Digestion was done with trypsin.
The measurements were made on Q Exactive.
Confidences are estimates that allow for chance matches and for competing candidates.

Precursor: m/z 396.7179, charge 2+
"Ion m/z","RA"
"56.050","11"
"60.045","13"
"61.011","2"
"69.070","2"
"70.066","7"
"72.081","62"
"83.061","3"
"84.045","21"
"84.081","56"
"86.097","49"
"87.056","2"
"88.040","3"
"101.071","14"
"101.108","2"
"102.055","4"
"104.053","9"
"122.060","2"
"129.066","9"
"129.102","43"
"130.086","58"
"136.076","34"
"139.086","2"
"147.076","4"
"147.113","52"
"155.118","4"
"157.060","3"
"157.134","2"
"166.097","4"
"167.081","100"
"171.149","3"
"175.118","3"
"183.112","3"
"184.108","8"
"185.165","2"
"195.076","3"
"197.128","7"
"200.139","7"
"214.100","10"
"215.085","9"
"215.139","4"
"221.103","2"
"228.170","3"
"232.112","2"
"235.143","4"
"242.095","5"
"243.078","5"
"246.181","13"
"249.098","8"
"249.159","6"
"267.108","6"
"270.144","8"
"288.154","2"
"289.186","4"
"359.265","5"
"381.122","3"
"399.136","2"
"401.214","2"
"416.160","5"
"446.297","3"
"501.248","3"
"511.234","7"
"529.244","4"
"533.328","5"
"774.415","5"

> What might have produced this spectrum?
  QMSSLVK [firm]

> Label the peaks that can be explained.
60.045: S immonium
72.081: V immonium
84.045: Q-NH3 immonium
84.081: K-NH3 immonium
86.097: L/I immonium
101.071: a1
101.108: K immonium
104.053: M immonium
129.102: y1-H2O
130.086: y1-NH3
147.113: y1
215.139: y4-NH3^2
228.170: y2-H2O
232.112: a2
242.095: b2-H2O
243.078: b2-NH3
246.181: y2
270.144: internal SSL-H2O
288.154: internal SSL
359.265: y3
416.160: b4-H2O
446.297: y4
529.244: b5-H2O
533.328: y5

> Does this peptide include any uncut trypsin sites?
The peptide contains none.

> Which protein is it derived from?
Dihydrolipoyl dehydrogenase (lpdA, A0A0B6AH20), residues 218 to 224.